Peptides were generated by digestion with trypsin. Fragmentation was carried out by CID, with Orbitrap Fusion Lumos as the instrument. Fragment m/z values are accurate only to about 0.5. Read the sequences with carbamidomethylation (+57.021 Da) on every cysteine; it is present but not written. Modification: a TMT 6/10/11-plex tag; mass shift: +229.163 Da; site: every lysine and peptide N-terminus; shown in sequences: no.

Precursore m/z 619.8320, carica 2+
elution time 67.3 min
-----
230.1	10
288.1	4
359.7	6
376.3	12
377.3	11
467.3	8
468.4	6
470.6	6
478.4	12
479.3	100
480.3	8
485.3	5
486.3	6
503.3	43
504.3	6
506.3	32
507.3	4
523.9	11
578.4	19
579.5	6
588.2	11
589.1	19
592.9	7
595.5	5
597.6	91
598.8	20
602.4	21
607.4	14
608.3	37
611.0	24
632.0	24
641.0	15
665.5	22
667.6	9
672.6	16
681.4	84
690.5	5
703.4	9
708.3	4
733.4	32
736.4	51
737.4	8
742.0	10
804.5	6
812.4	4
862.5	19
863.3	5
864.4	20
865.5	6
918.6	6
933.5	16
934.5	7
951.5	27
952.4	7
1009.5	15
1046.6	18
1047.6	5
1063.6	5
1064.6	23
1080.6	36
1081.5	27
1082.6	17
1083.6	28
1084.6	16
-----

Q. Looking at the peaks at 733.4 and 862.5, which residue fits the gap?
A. Delta = 129.1; match: glutamate (E) (residue mass 129.0).

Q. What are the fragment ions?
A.
288.1: y2
377.3: b1
485.3: y4-H2O
486.3: y4-NH3
503.3: y4
504.3: y4 iso1
506.3: b2
507.3: b2 iso1
607.4: b3
611.0: prec-H2O++
708.3: a4
733.4: y6
736.4: b4
737.4: b4 iso1
862.5: y7
863.3: y7 iso1
864.4: b5
865.5: b5 iso1
933.5: b6-H2O
951.5: b6
952.4: b6 iso1
1046.6: b7-H2O
1064.6: b7

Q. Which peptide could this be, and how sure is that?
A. {"FETEQSLR": "99%"}

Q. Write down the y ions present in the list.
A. y2, y4, y6 and y7.